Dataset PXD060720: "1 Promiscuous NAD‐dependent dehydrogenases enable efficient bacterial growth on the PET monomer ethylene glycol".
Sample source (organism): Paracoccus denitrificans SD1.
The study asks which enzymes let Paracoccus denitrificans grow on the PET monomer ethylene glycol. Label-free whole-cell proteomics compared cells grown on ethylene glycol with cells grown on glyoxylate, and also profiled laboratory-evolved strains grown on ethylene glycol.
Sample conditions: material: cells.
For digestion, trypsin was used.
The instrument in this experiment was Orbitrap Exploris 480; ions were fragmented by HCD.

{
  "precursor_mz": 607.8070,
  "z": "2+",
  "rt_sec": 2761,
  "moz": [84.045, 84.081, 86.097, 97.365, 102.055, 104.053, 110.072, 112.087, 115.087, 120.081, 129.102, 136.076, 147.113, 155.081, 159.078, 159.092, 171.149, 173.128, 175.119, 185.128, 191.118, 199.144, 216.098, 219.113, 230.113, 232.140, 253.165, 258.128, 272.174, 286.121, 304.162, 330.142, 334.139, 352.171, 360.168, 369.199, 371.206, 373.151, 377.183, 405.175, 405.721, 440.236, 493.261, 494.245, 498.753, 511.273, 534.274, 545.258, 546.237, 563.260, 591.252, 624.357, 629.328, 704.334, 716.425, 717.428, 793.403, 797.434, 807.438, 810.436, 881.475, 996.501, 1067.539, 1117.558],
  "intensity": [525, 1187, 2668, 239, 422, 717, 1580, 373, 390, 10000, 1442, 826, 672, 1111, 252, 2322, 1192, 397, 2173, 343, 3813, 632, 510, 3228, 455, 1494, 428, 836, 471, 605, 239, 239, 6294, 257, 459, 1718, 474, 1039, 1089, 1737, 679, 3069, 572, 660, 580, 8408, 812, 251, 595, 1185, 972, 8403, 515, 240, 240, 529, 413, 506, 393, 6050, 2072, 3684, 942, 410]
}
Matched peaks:
  175.12 y_1
  232.14 y_2
  369.20 y_3
  440.24 y_4
  511.27 y_5
  624.36 y_6
  810.44 y_7
  405.72 y_7(2+)
  881.48 y_8
  996.50 y_9
  498.75 y_9(2+)
  1067.54 y_10
  534.27 y_10(2+)
  219.11 b_2
  334.14 b_3
  405.18 b_4
  591.25 b_5
  704.33 b_6
  352.17 y_3-NH3
  494.25 y_5-NH3
  793.40 y_7-NH3
  191.12 a_2
  377.18 a_4
  563.26 a_5
  185.13 internal LA
  371.21 internal AWL
  373.15 internal DAW
  86.10 imm(L/I)
  110.07 imm(H)
  112.09 imm(R-NH3)
  120.08 imm(F)
  159.09 imm(W)
Interpretation: FADAWLAAHGR, probability 99%
PTMs: none | Molecular formula: C56H79N17O14 | Error: +0.2 ppm | Share of listed intensity explained: 81% | Backbone bonds with an ion: 10 of 10 | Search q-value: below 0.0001 | Source protein: Cysteine desulfurase (Pden_3963, A1B935) | Residues the ladder does not order: none